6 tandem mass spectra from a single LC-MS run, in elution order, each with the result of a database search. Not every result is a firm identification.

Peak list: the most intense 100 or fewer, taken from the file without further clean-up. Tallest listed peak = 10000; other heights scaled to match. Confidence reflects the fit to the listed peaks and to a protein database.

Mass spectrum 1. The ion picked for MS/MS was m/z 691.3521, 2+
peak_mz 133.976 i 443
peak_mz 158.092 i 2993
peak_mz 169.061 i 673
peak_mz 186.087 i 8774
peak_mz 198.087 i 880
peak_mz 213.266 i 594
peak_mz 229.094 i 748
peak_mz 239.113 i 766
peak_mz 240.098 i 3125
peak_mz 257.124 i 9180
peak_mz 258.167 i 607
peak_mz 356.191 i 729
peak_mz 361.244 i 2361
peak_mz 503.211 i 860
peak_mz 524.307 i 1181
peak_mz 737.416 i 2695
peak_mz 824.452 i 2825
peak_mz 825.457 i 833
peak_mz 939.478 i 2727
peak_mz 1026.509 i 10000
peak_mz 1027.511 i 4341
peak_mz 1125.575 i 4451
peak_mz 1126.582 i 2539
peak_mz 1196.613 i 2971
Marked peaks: a2 = 158.09 | b2-NH3 = 169.06 | b2 = 186.09 | b3-H2O = 239.11 | b3-NH3 = 240.10 | b3 = 257.12 | b4 = 356.19 | y3 = 361.24 | y4 = 524.31 | y6 = 737.42 | y7 = 824.45 | y7 iso1 = 825.46 | y8 = 939.48 | y9 = 1026.51 | y9 iso1 = 1027.51 | y10 = 1125.58 | y10 iso1 = 1126.58 | y11 = 1196.61
Putative peptide: NAAVSDSGK(+27.99)YTIK
Estimated confidence: 90%
Other contenders: n/a
Precursor mass error: +0.8 ppm; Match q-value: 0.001

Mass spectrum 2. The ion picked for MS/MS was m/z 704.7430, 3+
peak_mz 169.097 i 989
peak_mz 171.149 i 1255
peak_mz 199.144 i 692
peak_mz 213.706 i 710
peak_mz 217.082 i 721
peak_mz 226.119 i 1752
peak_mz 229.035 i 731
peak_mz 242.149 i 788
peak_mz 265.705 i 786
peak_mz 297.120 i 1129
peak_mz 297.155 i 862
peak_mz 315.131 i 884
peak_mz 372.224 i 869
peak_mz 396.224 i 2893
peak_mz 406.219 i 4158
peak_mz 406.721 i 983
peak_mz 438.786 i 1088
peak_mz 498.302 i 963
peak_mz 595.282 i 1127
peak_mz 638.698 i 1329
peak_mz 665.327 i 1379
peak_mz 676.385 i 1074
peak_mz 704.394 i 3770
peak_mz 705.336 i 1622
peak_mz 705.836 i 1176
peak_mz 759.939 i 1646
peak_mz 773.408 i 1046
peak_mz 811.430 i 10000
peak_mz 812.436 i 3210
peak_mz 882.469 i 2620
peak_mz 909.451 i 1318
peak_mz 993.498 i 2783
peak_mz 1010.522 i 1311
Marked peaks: internal PA = 169.10 | a2 = 171.15 | b2 = 199.14 | internal SE = 217.08 | internal PQ = 226.12 | internal IQ = 242.15 | internal PQA = 297.16 | internal VPQA = 396.22 | y7 2+ = 406.22 | y7 2+ iso1 = 406.72 | y4 = 498.30 | y18 3+ = 638.70 | internal PSETHI = 665.33 | y14 2+ = 759.94 | y7 = 811.43 | y7 iso1 = 812.44 | y8 = 882.47 | y9-NH3 = 993.50 | y9 = 1010.52
Putative peptide: VVPQAVKPAVIQAPSETHIK
Estimated confidence: 90%
Other contenders: n/a
Precursor mass error: -1.5 ppm; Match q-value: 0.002

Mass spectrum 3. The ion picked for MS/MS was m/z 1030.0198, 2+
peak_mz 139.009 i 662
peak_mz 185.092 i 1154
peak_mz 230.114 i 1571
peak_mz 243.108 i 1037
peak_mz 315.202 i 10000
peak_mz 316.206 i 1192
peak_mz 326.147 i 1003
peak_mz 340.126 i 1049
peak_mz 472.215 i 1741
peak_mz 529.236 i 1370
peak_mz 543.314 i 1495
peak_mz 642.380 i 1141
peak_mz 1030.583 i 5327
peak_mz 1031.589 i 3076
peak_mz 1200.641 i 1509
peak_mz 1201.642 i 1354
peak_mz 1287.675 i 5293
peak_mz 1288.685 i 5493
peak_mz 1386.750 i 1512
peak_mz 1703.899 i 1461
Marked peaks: b2 = 230.11 | internal NQ = 243.11 | y3 = 315.20 | y3 iso1 = 316.21 | b3-H2O = 326.15 | b4 = 472.22 | b5 = 529.24 | y5 = 543.31 | y6 = 642.38 | y12 = 1200.64 | y12 iso1 = 1201.64 | y13 = 1287.68 | y13 iso1 = 1288.69 | y14 = 1386.75
Putative peptide: (+57.02)-ATNQGGSVSGTASLEVEVPAK
Estimated confidence: 35%
Other contenders: n/a

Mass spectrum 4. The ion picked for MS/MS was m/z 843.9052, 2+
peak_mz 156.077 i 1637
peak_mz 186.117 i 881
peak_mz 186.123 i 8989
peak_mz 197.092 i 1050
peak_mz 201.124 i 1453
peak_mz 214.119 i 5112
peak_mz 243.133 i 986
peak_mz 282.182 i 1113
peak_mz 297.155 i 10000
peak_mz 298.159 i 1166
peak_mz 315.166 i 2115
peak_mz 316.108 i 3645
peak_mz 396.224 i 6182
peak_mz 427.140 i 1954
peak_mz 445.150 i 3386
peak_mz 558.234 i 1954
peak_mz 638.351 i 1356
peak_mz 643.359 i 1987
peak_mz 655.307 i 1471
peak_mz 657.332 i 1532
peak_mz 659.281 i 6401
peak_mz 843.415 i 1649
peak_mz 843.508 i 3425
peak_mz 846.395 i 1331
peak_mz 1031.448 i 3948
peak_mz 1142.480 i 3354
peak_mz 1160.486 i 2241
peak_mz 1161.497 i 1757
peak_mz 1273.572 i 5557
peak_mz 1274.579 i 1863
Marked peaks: y1 = 156.08 | a2 = 186.12 | b2-NH3 = 197.09 | internal VT = 201.12 | b2 = 214.12 | internal IE = 243.13 | b3-H2O = 297.16 | b3-H2O iso1 = 298.16 | b3 = 315.17 | y2 = 316.11 | b4-H2O = 396.22 | y3-H2O = 427.14 | y3 = 445.15 | y4 = 558.23 | b6-H2O = 638.35 | y5 = 659.28 | y9 = 1031.45 | y10-H2O = 1142.48 | y10 = 1160.49 | y10 iso1 = 1161.50 | y11 = 1273.57 | y11 iso1 = 1274.58
Putative peptide: NVTVIEGESVTLEC(+57.02)H
Estimated confidence: 99%
Other contenders: n/a
Precursor mass error: +1.7 ppm; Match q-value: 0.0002

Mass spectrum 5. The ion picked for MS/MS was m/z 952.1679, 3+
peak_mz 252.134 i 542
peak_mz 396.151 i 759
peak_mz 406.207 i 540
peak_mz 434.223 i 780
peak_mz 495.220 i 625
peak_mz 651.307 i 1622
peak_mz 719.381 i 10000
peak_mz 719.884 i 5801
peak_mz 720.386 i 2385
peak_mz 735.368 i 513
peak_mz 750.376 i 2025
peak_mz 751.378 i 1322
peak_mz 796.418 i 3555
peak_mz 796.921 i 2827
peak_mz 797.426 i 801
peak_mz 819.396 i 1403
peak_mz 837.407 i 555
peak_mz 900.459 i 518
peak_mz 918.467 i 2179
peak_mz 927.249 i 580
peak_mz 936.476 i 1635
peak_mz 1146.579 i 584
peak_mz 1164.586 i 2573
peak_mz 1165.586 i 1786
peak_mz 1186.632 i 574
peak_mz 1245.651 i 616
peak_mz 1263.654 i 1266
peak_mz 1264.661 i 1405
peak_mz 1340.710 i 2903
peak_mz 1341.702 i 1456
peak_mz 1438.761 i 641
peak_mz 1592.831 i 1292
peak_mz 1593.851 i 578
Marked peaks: internal PGP = 252.13 | b3 = 396.15 | internal PGPPG = 406.21 | y4 = 434.22 | b4 = 495.22 | b5 = 651.31 | y14 2+ = 719.38 | y14 2+ iso1 = 719.88 | y14 2+ iso2 = 720.39 | b6 = 750.38 | b6 iso1 = 751.38 | y16 2+ = 796.42 | y16 2+ iso1 = 796.92 | y16 2+ iso2 = 797.43 | b7-H2O = 819.40 | b7 = 837.41 | b8-H2O = 918.47 | b8 = 936.48 | b10-H2O = 1146.58 | b10 = 1164.59 | b10 iso1 = 1165.59 | y11 = 1186.63 | b11-H2O = 1245.65 | b11 = 1263.65 | b11 iso1 = 1264.66 | y13 = 1340.71 | y13 iso1 = 1341.70
Putative peptide: EEHVK(+27.99)VSVLDVPGPPGPIEISNVSAEK
Estimated confidence: 40%
Other contenders: n/a

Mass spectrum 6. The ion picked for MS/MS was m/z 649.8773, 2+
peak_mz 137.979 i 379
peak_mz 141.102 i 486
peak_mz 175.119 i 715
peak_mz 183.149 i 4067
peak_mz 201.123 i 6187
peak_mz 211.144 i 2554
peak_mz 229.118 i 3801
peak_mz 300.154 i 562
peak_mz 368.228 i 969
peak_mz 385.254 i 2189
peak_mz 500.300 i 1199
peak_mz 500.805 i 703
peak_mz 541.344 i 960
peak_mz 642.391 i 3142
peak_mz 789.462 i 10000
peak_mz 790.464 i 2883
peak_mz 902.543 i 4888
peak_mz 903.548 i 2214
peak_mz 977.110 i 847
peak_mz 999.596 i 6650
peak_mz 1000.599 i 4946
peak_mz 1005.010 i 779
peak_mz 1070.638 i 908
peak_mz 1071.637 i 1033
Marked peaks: y1 = 175.12 | internal PL-CO = 183.15 | a2 = 201.12 | internal PL = 211.14 | b2 = 229.12 | b3 = 300.15 | y3-NH3 = 368.23 | y3 = 385.25 | y8 2+ = 500.30 | y8 2+ iso1 = 500.81 | y4 = 541.34 | y5 = 642.39 | y6 = 789.46 | y6 iso1 = 790.46 | y7 = 902.54 | y7 iso1 = 903.55 | y8 = 999.60 | y8 iso1 = 1000.60 | y9 = 1070.64 | y9 iso1 = 1071.64
Putative peptide: DIAPLFTK(+27.99)PLR
Estimated confidence: 90%
Other contenders: n/a
Precursor mass error: +0.5 ppm; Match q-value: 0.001

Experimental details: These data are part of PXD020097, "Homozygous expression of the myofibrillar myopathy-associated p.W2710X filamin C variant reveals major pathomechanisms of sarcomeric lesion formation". The sample is from Mus musculus. Experimental condition: material: soleus muscle fiber sarcoplasm, laser-microdissected; extract: tryptic digest. Enzyme used for proteolysis: trypsin. For these measurements the instrument was Q Exactive.